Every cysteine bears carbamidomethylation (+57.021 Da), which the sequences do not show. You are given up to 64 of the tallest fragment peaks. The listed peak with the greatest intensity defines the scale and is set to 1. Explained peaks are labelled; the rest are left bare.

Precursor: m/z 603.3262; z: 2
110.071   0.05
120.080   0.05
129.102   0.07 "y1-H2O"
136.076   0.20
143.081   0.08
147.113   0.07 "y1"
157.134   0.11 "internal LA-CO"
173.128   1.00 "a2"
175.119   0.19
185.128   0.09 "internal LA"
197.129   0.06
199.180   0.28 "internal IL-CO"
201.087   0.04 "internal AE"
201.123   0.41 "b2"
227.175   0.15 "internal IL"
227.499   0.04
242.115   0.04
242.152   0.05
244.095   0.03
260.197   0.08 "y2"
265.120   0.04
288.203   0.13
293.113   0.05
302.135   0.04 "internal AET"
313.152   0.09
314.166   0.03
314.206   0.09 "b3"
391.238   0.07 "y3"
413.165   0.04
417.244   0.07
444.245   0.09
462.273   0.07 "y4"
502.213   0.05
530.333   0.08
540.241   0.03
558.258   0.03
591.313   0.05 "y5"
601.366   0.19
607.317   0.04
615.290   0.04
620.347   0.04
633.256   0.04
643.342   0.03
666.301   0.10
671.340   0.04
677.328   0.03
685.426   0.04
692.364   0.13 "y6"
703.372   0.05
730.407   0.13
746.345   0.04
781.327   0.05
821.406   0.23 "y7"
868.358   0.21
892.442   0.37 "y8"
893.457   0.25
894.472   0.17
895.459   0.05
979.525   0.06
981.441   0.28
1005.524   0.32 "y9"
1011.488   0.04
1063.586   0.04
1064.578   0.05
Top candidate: SILAETEAMLK, 0.99
Molecular formula: C52H92N12O18S
Precursor mass error: +0.4 ppm
Backbone bonds with an ion: 9 of 10
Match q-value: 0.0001
Protein match: Ribosome binding protein 1 (RRBP1, F1MDC1)
Taxon: Bos taurus
Precursor neutral mass: 1204.638 Da

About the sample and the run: organism=Bos taurus. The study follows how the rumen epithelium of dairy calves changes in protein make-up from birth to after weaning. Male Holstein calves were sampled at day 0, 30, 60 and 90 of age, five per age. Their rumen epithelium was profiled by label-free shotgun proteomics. Sample conditions: strain: Holstein; material: rumen epithelium. Proteins were proteolysed with trypsin. Acquisition details: instrument Q Exactive HF, fragmentation HCD.